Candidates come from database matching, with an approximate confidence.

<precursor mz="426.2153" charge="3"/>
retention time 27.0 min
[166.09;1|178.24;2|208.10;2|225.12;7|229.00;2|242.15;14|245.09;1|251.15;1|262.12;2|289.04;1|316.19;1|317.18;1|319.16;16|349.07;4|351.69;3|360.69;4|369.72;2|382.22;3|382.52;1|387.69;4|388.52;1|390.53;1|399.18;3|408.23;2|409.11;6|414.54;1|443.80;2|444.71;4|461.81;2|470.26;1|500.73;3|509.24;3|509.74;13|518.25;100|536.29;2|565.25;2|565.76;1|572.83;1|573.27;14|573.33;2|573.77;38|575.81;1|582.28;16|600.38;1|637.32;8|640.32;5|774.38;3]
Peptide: IQFNHPYTEK
Confidence: 99%
Also possible: nothing close
Molecular formula: C59H85N15O17; Share of listed intensity explained: 81%; Measured neutral mass: 1275.624 Da
Interpreted peaks:
  225.12 b2-NH3
  242.15 b2
  262.12 int FN
  319.16 y5++
  387.69 y6++
  388.52 y9+++
  399.18 int FNH
  444.71 y7++
  509.24 y8-H2O++
  509.74 y8-NH3++
  518.25 y8++
  573.27 y9-H2O++
  573.77 y9-NH3++
  582.28 y9++
  637.32 y5
  640.32 b5
  774.38 y6

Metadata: Sampled organism(s): Homo sapiens. Sample conditions: material: CD34-enriched hematopoietic progenitor cells from mobilized blood; clinical group: benign (no hematological malignancy); extract: HLA class I peptides (W6/32 immunoaffinity); method: nano-LC-MS/MS, Orbitrap Fusion Lumos, CID, positive. Protease treatment was omitted before the peptides were measured. Fragmentation technique: CID.